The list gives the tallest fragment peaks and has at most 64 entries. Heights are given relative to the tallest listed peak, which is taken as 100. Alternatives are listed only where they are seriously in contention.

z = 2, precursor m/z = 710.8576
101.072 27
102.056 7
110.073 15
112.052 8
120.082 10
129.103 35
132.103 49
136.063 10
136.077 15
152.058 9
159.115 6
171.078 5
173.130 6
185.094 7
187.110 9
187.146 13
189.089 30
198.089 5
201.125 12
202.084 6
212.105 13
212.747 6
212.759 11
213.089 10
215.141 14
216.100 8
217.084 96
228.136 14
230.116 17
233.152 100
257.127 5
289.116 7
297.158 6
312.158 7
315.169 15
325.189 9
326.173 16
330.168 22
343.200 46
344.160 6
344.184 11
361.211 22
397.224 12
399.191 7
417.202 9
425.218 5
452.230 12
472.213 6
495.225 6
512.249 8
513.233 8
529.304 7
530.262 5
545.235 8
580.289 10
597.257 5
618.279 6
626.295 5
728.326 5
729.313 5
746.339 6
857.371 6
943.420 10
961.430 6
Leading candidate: SELSNSQQSVQTL - very high
Mods: none; Theoretical neutral mass: 1419.6842 Da; Bond coverage: 9 of 12; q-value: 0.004
Marked peaks:
  233.152 y2+
  217.084 b2+
  132.103 y1+
  343.200 y3-H2O+
  189.089 a2+
  101.072 immonium Q
  330.168 b3+
  361.211 y3+
  230.116 int(QT)
  315.169 int(LSN)
  215.141 y2-H2O+
  228.136 int(VQ)
  212.105 int(QT-H2O)
  201.125 int(LS)
  344.184 y3-NH3+
  943.420 b9-H2O+
  187.110 int(SV)
  417.202 b4+
  513.233 b5-H2O+
  216.100 int(SQ)
  529.304 y5-H2O+
  399.191 b4-H2O+
  102.056 immonium E
  289.116 int(SNS)
  312.158 b3-H2O+
  159.115 int(SV-CO)
  202.084 int(SN)
  173.130 int(LS-CO)
  746.339 b7+
  857.371 b8-NH3+
  344.160 int(SQQ)
  297.158 int(LSN-H2O)
  618.279 b6+
  961.430 b9+
  728.326 b7-H2O+
  257.127 int(QQ)
  198.089 int(SQ-H2O)
  729.313 b7-NH3+

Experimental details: Sample from Homo sapiens. Conditions of this sample: strain: HAP1; material: cultured cells; extract: HLA class I immunopeptides (W6/32 immunoprecipitation). No protease digestion was performed before the peptides were measured. The fragmentation method was HCD, and the measurements were made on Q Exactive HF.